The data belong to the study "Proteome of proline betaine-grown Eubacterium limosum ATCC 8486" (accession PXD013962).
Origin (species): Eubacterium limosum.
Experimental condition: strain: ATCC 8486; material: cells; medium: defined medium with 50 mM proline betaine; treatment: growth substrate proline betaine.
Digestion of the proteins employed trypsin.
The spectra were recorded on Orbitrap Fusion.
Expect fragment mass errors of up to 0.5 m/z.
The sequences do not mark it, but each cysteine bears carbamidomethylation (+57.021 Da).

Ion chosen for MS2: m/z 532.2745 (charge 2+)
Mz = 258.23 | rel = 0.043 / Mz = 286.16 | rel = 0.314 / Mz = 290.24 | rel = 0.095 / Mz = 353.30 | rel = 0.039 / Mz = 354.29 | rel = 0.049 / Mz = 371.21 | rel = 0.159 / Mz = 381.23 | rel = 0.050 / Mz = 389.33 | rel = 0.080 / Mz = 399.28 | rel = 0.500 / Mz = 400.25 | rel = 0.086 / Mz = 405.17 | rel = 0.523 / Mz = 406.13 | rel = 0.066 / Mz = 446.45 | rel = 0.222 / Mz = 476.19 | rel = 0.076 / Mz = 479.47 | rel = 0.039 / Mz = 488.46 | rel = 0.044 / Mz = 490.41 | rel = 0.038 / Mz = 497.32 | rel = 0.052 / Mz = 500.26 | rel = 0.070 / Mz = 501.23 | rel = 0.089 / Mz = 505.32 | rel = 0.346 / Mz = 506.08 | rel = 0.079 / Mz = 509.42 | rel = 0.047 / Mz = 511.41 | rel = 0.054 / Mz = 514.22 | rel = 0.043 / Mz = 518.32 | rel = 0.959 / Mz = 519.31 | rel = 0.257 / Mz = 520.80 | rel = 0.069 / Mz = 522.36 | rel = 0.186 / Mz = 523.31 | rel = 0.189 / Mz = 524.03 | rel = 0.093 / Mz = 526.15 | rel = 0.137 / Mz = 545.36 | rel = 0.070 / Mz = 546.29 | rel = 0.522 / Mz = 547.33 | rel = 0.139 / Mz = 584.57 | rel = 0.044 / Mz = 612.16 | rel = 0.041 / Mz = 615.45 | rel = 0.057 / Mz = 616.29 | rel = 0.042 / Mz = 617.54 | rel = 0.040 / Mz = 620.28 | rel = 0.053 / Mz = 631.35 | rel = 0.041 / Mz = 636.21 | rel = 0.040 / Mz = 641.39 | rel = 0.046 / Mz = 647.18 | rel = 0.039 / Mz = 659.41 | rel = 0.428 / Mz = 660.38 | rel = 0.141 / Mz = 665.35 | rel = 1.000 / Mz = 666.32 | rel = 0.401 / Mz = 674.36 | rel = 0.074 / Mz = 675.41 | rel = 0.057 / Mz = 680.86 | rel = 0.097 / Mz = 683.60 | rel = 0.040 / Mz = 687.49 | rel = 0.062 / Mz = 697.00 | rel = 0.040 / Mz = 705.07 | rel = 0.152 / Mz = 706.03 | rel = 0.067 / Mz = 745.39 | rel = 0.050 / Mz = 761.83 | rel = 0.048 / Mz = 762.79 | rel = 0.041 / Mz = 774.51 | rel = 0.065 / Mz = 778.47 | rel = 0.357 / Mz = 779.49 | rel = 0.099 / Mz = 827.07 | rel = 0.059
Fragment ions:
a3 258.23
b3 286.16
y2 290.24
a4 371.21
b4-H2O 381.23
b4 399.28
b4 13C 400.25
y3 405.17
y3 13C 406.13
y7²⁺ 446.45
y4-H2O 500.26
y4-NH3 501.23
y4 518.32
y4 13C 519.31
precursor-H2O²⁺ 523.31
b5 546.29
b5 13C 547.33
b6-H2O 641.39
b6 659.41
b6 13C 660.38
y5 665.35
y5 13C 666.32
b7 774.51
y6 778.47
y6 13C 779.49
Possible sequences:
  GDILFIN(deam)DR	confident, 98%
Precursor mass error: -0.1 ppm
Bond coverage: 6 of 8
Protein's organism: Eubacterium limosum
Residues the ladder does not order: G1-D2, D8-R9